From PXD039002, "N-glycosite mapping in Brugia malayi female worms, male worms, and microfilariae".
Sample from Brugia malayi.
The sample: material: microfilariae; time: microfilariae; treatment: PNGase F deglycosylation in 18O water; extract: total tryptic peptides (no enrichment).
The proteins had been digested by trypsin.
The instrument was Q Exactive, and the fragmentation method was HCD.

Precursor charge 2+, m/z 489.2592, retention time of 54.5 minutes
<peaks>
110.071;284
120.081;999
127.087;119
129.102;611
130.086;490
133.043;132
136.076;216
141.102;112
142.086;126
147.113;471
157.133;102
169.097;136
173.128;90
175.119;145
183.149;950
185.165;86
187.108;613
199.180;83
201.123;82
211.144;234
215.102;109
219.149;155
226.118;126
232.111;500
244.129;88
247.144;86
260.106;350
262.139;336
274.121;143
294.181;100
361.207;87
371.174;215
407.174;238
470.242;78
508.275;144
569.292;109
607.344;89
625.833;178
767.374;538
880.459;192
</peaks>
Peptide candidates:
  PIC(cam)VFVDK (near certain, 99%)
Elemental formula: C45H72N10O12S
Theoretical neutral mass: 976.5052 Da
Precursor mass error: -1.4 ppm
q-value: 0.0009
Protein match: dihydrolipoyllysine-residue acetyltransferase (bma-dlat-1, A0A0H5SLN9)
Observed mass: 976.504 Da
Matched peaks: [(120.08, "Imm-F"), (129.10, "y1-H2O"), (130.09, "y1-NH3"), (133.04, "Imm-C(cam)"), (147.11, "y1"), (183.15, "a2"), (187.11, "internal VD-CO"), (211.14, "b2"), (215.10, "internal VD"), (219.15, "internal VF-CO"), (232.11, "internal C(cam)V-CO"), (244.13, "y2-H2O"), (247.14, "internal VF"), (260.11, "internal C(cam)V"), (262.14, "y2"), (274.12, "internal IC(cam)"), (361.21, "y3"), (371.17, "b3"), (407.17, "internal C(cam)VF"), (470.24, "b4"), (508.28, "y4"), (607.34, "y5"), (767.37, "y6"), (880.46, "y7")]